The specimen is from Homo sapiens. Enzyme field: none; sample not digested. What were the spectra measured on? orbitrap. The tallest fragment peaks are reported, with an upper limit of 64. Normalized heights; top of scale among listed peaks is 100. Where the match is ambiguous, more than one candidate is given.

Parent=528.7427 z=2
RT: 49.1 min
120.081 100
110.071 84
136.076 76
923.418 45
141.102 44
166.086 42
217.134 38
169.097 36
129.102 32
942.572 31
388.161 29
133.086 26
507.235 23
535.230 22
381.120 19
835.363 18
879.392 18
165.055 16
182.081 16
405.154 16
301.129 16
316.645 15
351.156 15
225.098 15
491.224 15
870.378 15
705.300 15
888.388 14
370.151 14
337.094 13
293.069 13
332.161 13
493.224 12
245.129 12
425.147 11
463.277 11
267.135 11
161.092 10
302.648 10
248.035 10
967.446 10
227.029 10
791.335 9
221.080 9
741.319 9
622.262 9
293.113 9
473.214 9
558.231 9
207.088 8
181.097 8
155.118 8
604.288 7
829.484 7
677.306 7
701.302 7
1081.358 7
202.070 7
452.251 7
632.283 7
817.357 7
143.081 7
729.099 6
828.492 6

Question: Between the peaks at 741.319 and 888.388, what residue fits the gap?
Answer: It works out to 147.069, which fits phenylalanine (F) (residue mass 147.068).

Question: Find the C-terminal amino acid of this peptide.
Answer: Phenylalanine, F.

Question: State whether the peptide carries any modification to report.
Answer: Modifications to report: none.

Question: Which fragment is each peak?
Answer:
120.081	imm(F)
110.071	imm(H)
136.076	imm(Y)
141.102	a2
166.086	y1
217.134	int(PF-CO)
169.097	b2
388.161	int(SYH)
535.230	int(FSYH)
301.129	int(YH)
225.098	int(HS)
491.224	y4
870.378	y7-H2O
888.388	y7
370.151	int(SYH-H2O)
332.161	int(PFS)
493.224	y8^2
245.129	int(PF)
267.135	y2
741.319	y6
473.214	y4-H2O
207.088	int(HS-H2O)
632.283	int(PFSYH)

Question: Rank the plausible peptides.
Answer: APFSYHSTF
Probability correct: 0.99
Alternatives: nothing close